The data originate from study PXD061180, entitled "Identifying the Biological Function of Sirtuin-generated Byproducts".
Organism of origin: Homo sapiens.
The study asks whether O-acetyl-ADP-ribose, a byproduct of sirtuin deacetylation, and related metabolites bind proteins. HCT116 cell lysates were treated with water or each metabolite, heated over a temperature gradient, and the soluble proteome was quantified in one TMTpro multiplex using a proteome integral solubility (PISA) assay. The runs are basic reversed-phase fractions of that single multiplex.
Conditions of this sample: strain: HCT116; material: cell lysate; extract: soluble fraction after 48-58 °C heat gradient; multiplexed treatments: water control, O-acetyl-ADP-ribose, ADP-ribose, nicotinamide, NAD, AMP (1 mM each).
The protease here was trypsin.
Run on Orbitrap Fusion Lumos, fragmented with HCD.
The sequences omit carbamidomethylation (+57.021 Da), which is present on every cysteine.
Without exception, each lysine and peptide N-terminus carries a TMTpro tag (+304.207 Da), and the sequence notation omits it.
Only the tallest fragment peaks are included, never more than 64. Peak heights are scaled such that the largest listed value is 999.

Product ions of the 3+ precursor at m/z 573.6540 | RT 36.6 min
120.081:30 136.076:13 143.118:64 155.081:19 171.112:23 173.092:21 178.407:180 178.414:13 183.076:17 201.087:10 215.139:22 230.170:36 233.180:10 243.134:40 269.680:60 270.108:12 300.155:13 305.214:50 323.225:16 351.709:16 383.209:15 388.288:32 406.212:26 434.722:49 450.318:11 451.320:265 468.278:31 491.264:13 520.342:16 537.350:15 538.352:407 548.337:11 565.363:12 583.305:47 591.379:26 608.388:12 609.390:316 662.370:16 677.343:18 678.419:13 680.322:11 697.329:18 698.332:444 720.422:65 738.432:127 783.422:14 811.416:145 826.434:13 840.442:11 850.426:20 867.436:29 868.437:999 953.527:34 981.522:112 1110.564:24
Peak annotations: y(1) = 451.32, y(2) = 538.35, y(2)^2 = 269.68, y(3) = 609.39, y(4) = 738.43, b(1) = 468.28, b(2) = 583.31, b(3) = 698.33, b(4) = 811.42, b(5) = 868.44, b(6) = 981.52, b(7) = 1110.56, y(2)-H2O = 520.34, y(3)-H2O = 591.38, y(4)-H2O = 720.42, b(3)-H2O = 680.32, b(5)-H2O = 850.43, a(4) = 783.42, a(5) = 840.44, a(6) = 953.53, LG-CO internal = 143.12, LG internal = 171.11, EA-CO internal = 173.09, EA-H2O internal = 183.08, EA internal = 201.09, LE-CO internal = 215.14, LE internal = 243.13, GLE internal = 300.16, Imm-Y = 136.08, tag ion = 305.21
Call: YDDLGLEASK 99%
Mods: only the fixed ones | Elemental formula: C64[13C]14H125N13[15N]4O25 | Intensity explained: 84% | Cleavages seen: 9 of 9 | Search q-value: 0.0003 | From protein: LIM domain-containing protein 1 (LIMD1, Q9UGP4) | Residues: 4-13 | Organism: Homo sapiens | Stretches of unproven order: none